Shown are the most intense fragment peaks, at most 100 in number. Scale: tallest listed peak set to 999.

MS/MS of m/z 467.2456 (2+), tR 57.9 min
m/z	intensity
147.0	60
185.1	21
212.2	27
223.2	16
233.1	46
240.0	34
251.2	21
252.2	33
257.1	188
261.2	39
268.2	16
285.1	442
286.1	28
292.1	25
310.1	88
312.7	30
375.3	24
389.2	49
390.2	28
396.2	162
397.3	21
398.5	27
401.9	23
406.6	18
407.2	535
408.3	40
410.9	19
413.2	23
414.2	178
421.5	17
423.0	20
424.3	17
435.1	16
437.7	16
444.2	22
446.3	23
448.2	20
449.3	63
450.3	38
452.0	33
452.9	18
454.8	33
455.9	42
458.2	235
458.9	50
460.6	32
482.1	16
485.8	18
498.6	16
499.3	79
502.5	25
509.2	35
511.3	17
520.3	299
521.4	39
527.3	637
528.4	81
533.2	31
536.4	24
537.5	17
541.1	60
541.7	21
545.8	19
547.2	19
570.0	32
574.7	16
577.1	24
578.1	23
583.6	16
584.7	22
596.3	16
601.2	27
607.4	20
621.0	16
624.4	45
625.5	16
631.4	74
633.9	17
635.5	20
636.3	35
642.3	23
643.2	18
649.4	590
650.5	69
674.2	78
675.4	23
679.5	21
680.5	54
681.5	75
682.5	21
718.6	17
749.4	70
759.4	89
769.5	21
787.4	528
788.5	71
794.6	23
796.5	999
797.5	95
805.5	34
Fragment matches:
310.1  y2 +YK
407.2  y3 +P
520.3  y4 +I
649.4  y5 +E
796.5  y6 +F
285.1  b2 +HF
414.2  b3 +E
527.3  b4 +I
624.4  b5 +P
787.4  b6 +Y
389.2  y3-H2O
631.4  y5-H2O
396.2  b3-H2O
257.1  a2
759.4  a6
458.2  p-H2O(2+)
397.3  b3-H2O isotope
408.3  y3 isotope
521.4  y4 isotope
528.4  b4 isotope
625.5  b5 isotope
650.5  y5 isotope
788.5  b6 isotope
797.5  y6 isotope
Suggested sequence: HFEIPYK (confidence 99%)
PTMs: none
Calculated monoisotopic mass: 932.4756 Da
Precursor error: +1.1 ppm
Matched intensity: 72%
Bond coverage: 6 of 6
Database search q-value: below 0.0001
Source protein: Probable glycine dehydrogenase (decarboxylating) subunit 2 (gcvPB, A6QH79)
Position in protein: 370-376
Species: Staphylococcus aureus

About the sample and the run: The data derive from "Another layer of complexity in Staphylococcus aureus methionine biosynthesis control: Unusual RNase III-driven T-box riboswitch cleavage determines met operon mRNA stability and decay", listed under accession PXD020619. Sample origin: Staphylococcus aureus subsp. aureus str. Newman. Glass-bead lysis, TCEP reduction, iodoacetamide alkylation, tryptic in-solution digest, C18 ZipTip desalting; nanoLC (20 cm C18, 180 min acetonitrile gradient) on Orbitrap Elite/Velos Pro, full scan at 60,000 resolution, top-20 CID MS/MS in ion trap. For digestion, trypsin was used. Fragmented by CID. Expect fragment mass errors of up to 0.5 m/z.